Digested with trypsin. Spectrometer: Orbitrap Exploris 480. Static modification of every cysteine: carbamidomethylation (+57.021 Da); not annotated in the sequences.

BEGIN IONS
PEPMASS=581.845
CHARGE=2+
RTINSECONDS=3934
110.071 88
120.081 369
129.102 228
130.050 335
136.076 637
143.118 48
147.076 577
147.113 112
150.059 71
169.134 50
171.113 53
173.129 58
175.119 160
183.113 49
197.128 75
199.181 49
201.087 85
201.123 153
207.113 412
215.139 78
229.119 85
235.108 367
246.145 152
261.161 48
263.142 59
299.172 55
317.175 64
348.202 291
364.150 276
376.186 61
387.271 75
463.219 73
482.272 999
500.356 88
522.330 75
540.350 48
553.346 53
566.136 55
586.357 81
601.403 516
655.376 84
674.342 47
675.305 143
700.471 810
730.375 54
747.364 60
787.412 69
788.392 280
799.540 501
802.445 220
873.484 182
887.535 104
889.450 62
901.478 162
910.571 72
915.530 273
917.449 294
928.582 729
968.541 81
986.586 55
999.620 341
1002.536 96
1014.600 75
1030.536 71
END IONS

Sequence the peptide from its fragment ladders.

Charge 2+ and m/z 581.845 put the neutral mass of the precursor at 1161.675 Da.

Reading from the C-terminal end, the y series starts at water plus a proton (19.018):
y1 175.119: +156.101 = R
y3 387.271: +212.152 = a gap consistent with L/I + V
y4 500.356: +113.085 = L/I
y5 601.403: +101.047 = T
y6 700.471: +99.068 = V
y7 799.540: +99.069 = V
y8 928.582: +129.042 = E
y9 999.620: +71.038 = A
From the final y ion to the whole peptide (MH+): 163.06 = Y

Stepping through the b ions from the N-terminus, beginning from a proton (1.007):
b2 235.108: +234.101 = a gap consistent with A + Y, or F + S, or H + P
b3 364.150: +129.042 = E
b4 463.219: +99.069 = V

From these steps alone: YAEVVTL[gap 212.152]R. I and L are not distinguished.

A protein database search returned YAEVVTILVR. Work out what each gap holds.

212.152 = LV (calculated 212.152)
Calculated mass 1161.676 Da; observed 1161.675 Da.

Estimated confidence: secure
Fragment annotation:
175.119 → y1
387.271 → y3
500.356 → y4
601.403 → y5
700.471 → y6
799.540 → y7
928.582 → y8
999.620 → y9
235.108 → b2
364.150 → b3
463.219 → b4
910.571 → y8-H2O
207.113 → a2
173.129 → VT-CO internal
183.113 → VT-H2O internal
197.128 → TI-H2O internal
201.087 → AE internal
201.123 → VT internal
215.139 → TI internal
229.119 → EV internal
136.076 → imm Y